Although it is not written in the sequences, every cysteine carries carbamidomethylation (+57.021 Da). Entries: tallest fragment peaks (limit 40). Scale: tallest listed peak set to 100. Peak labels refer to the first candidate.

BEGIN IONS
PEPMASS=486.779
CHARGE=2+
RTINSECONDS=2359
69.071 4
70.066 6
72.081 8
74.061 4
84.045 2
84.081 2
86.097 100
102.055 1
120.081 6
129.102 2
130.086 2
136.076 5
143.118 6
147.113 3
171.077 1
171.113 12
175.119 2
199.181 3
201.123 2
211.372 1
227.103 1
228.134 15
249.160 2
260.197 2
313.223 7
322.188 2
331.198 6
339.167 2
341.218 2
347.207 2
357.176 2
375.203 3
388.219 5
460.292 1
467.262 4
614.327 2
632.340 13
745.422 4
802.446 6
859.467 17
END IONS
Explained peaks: 147.113 [y1 +K], 331.198 [y3 +PS], 388.219 [y4 +G], 632.340 [y6 +FP], 745.422 [y7 +L], 802.446 [y8 +G], 859.467 [y9 +G], 171.113 [b2 +IG], 228.134 [b3 +G], 341.218 [b4 +L], 129.102 [y1-H2O], 130.086 [y1-NH3], 467.262 [y5-H2O], 614.327 [y6-H2O], 143.118 [a2], 313.223 [a4], 339.167 [internal PGPS], 375.203 [internal GGLF], 70.066 [imm. P], 84.081 [imm. K-NH3], 86.097 [imm. L/I], 120.081 [imm. F]
Best candidate: IGGLFPGPSK
Conf.: 99%
PTMs: none
Elemental formula: C46H73N11O12
Calculated mass: 971.5440 Da
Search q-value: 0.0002
Source protein: Magnesium-protoporphyrin O-methyltransferase (chlM, Q55467)
Residues: 177-186
Protein's organism: Synechocystis sp.
Observed mass: 971.543 Da

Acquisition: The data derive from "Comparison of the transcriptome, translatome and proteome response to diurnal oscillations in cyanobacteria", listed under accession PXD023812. Sample from Synechocystis sp. PCC 6803 substr. GT-I. Experimental condition: strain: PCC 6803 substrain GT-I; material: cells; medium: BG-11; setting: turbidostat photobioreactor, artificial day-night light regime, 7% CO2. Protein digestion was performed with trypsin. Note that the data were acquired on Q Exactive HF with HCD fragmentation.